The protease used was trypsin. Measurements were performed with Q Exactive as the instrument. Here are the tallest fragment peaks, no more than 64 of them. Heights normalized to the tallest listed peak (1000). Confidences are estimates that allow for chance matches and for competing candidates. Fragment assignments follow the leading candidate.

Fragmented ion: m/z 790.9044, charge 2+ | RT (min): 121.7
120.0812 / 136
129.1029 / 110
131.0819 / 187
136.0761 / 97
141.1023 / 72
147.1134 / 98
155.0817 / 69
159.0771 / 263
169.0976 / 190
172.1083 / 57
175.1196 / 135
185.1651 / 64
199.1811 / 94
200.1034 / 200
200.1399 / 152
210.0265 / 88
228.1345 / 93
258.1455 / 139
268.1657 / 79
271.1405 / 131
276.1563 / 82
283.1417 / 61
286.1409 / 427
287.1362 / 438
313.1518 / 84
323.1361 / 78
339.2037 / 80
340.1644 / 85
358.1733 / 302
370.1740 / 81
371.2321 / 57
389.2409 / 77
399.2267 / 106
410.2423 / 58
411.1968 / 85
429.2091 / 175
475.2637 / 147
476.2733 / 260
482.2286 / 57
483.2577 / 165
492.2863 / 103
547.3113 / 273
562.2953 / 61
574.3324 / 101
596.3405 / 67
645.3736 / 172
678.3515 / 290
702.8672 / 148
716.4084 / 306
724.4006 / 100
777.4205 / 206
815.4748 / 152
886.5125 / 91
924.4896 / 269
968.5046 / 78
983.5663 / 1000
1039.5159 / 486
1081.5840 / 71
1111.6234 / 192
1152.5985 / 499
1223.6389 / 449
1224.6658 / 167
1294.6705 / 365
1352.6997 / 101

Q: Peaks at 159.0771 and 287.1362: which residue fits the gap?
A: The step is 128.0591; glutamine (Q) has residue mass 128.0586 and matches it.

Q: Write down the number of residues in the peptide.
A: The peptide is 15 residues long.

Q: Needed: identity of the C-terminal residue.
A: K (lysine).

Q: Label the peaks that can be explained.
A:
  147.1134 y1 +K
  276.1563 y2 +E
  389.2409 y3 +I
  476.2733 y4 +S
  547.3113 y5 +A
  678.3515 y6 +M
  777.4205 y7 +V
  924.4896 y8 +F
  1039.5159 y9 +D
  1152.5985 y10 +L
  1223.6389 y11 +A
  1294.6705 y12 +A
  159.0771 b2 +SA
  287.1362 b3 +Q
  358.1733 b4 +A
  429.2091 b5 +A
  129.1029 y1-H2O
  258.1455 y2-H2O
  371.2321 y3-H2O
  702.8672 y13-H2O++
  340.1644 b4-H2O
  411.1968 b5-H2O
  131.0819 a2
  172.1083 int(AQ-CO)
  200.1034 int(AQ)
  271.1405 int(AQA)
  120.0812 imm. F

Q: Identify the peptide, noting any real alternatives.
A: SAQAALDFVMASIEK
Certainty: 0.99
Further peaks fit a co-eluting peptide: ADVIYTPASNLLQPAVAAVSAAAR, charge 3, m/z 790.43; its peaks: y1 175.1196, b3 286.1409, b4 399.2267, y5 475.2637, y6 574.3324, y7 645.3736, y8 716.4084, y9 815.4748, y10 886.5125, y11 983.5663, y12 1111.6234